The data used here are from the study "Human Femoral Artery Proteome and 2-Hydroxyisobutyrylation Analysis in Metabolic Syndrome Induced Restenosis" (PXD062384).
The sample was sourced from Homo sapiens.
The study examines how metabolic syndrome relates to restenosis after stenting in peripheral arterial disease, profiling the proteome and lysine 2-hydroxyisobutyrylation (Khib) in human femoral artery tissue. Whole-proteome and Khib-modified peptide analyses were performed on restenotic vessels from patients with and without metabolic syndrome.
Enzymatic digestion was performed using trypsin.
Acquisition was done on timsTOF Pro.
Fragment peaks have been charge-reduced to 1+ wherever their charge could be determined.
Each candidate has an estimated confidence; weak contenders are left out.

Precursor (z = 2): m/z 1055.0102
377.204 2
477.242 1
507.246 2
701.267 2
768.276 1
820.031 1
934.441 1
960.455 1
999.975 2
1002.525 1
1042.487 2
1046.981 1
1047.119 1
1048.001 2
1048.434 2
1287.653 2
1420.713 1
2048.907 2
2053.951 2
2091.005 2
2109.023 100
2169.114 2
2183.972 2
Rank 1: AC(cam)YLSINPQKDEALETEK
Match confidence: tentative
Neutral mass: 2108.006 Da
Fragment assignments: 377.204 y_3, 934.441 y_8, 1287.653 y_11, 2109.023 prec